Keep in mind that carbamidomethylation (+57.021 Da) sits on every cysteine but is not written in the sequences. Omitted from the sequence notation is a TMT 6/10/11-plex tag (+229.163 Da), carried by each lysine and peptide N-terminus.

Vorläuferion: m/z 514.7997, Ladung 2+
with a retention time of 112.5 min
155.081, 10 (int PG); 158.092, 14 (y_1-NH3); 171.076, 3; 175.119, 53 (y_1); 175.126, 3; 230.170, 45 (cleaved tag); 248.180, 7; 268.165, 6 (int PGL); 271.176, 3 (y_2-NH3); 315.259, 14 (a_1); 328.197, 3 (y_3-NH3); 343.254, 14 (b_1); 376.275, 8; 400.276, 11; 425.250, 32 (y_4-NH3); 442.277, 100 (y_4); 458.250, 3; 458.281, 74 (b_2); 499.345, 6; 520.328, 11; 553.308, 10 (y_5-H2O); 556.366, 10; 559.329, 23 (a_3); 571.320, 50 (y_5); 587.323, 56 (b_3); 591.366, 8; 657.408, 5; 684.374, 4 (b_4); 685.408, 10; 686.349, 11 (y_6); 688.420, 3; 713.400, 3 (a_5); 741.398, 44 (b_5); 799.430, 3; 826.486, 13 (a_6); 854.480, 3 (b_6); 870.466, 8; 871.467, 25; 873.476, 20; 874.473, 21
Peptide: IDEPGLR
Certainty: 99%
Modifications: only the fixed ones | Chemical formula: C42[13C]4H78N11[15N]O14 | Theoretical neutral mass: 1027.5865 Da | Intensity explained: 78% | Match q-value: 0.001 | Residues the ladder does not order: none

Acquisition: The sample originates from Homo sapiens. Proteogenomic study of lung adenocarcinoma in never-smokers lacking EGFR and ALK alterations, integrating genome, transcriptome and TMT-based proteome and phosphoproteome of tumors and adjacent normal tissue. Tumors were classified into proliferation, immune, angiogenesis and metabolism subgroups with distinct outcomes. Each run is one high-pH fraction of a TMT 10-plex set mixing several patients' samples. Sample conditions: material: lung tissue; clinical group: never-smoker lung adenocarcinoma without EGFR or ALK alteration; extract: tryptic peptides, high-pH reversed-phase fraction, global proteome; fraction: 22. Enzyme used for proteolysis: trypsin. Fragment spectra were generated by HCD and measured on Q Exactive.